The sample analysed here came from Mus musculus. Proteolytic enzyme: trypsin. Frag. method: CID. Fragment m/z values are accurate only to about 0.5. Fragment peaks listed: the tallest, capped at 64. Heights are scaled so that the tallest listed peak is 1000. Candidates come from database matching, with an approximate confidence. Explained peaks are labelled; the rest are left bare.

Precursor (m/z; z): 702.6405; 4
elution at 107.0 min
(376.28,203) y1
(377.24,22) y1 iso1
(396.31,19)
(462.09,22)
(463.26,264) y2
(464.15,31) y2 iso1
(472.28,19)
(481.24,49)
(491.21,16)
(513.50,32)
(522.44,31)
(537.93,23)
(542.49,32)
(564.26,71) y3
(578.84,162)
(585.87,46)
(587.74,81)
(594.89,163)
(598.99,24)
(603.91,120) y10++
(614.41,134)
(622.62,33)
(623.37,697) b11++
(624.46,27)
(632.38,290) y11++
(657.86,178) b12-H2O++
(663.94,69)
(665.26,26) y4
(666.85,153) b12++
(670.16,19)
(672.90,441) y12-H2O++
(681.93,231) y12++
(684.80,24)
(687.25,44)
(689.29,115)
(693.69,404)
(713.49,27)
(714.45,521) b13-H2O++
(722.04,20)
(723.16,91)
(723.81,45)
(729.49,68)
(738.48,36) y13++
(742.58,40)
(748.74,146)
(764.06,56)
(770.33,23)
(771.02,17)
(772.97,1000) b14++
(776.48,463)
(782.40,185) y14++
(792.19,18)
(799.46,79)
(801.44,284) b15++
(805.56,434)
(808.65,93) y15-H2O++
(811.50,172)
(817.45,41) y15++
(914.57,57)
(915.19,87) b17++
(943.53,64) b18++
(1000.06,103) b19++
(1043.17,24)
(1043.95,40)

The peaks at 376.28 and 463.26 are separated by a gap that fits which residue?
A difference of 86.98 is observed; it matches serine (S), residue mass 87.03.

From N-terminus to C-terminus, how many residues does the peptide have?
It contains 25 residues.

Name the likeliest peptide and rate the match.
{"(+229.16)-GLGSDLDSSLASLVGNLGISGTTSK(+229.16)": 0.99}

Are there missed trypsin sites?
Zero.